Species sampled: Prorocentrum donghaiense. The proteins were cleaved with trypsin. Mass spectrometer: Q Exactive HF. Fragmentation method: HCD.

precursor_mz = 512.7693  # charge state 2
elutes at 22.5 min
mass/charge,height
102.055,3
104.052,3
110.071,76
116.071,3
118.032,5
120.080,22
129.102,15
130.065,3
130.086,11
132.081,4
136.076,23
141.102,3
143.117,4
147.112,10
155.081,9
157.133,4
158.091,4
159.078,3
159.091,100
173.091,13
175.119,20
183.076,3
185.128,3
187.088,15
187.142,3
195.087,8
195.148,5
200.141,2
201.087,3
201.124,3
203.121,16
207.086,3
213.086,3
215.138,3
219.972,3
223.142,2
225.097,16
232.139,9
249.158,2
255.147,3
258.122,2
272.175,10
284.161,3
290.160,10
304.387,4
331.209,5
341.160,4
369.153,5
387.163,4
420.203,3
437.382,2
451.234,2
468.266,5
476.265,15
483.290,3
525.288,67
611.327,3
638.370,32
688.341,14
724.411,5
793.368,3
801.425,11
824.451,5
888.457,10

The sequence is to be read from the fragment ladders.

Precursor m/z 512.7693 at 2+ works out to 1023.524 Da neutral mass.

Beginning at water plus a proton (19.018), read the y ions from the C-terminus:
y1 175.119: +156.101 = R
y2 232.139: +57.020 = G
y3 331.209: +99.070 = V
y4 468.266: +137.057 = H
y5 525.288: +57.022 = G
y6 638.370: +113.082 = L/I
y7 824.451: +186.081 = W
Remaining mass between the last y ion and MH+: 200.08 = tentatively A + E, or C + P, order unknown

The b series goes from the N-terminus, and its starting value is a proton (1.007):
b2 201.087: +200.080 = tentatively A + E, or C + P, order unknown
b3 387.163: +186.076 = W

The steps fix [gap 200.080]WLGHVGR, where a mass stands for residues that they leave open. Leu and Ile weigh the same, so both are written L.

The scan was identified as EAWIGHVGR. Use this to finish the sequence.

EA accounts for the 200.080 gap (calc. 200.080).
The whole peptide comes to 1023.525 Da, against 1023.524 measured.

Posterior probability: 0.99
Ion assignments:
| m/z | ion |
|---|---|
| 102.055 | a(1) |
| 110.071 | imm. H |
| 158.091 | y(1)-NH3 |
| 159.091 | imm. W |
| 173.091 | a(2) |
| 175.119 | y(1) |
| 183.076 | b(2)-H2O |
| 195.087 | GH internal |
| 201.087 | b(2) |
| 232.139 | y(2) |
| 258.122 | AW internal |
| 331.209 | y(3) |
| 369.153 | b(3)-H2O |
| 387.163 | b(3) |
| 451.234 | y(4)-NH3 |
| 468.266 | y(4) |
| 525.288 | y(5) |
| 638.370 | y(6) |
| 824.451 | y(7) |